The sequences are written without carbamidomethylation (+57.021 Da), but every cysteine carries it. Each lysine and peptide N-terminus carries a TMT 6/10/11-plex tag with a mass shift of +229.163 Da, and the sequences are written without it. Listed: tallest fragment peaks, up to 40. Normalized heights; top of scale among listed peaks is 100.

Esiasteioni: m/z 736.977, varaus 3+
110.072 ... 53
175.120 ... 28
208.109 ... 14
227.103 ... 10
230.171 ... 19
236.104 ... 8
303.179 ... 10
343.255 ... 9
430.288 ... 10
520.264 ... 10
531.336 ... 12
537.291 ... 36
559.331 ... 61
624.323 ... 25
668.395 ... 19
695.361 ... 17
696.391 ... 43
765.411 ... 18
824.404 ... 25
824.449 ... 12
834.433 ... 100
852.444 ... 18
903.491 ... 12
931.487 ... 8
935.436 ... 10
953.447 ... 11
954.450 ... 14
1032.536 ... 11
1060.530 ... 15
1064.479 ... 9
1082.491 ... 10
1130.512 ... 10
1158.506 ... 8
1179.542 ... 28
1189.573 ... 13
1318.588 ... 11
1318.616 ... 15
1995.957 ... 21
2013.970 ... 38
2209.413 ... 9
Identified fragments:
y1 +R	175.12
y2 +Q	303.18
y4 +PH	537.29
y5 +S	624.32
y6 +A	695.36
y7 +E	824.40
y8 +E	953.45
y9 +E	1082.49
y10 +P	1179.54
b1 +L	343.26
b2 +S	430.29
b3 +E	559.33
b4 +H	696.39
y4-NH3	520.26
y8-H2O	935.44
y9-H2O	1064.48
b5-H3PO4	765.41
b8-H3PO4	1158.51
a3	531.34
a4	668.40
internal PE	227.10
imm. H	110.07
tag ion	230.17
Assignment: LSEHS(ph)S(ph)PEEEASPHQR
Estimated confidence: 0.99
Other contenders: nothing close
PTMs: phosphorylation on S5 and phosphorylation on S6
Matched intensity: 60%
Cleavages seen: 13 of 15
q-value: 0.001
Source protein: Protein phosphatase 1 regulatory subunit 1B (PPP1R1B, Q9UD71)
Location: 41-56

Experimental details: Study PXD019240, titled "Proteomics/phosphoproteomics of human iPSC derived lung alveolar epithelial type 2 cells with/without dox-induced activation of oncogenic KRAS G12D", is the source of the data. The biological source of the sample is Homo sapiens. Sample conditions: strain: iPSC line with NKX2-1 GFP and SFTPC tdTomato reporters; material: iPSC-derived alveolar epithelial type 2 cells; genotype: doxycycline-inducible KRAS G12D in AAVS1; extract: phosphopeptide enrichment; tmt mix: doxycycline vs vehicle. The enzyme used for digestion was trypsin. Instrument used: Q Exactive HF-X. Peaks come from MaxQuant's processed lists, in which most multiply charged fragments are given as 1+.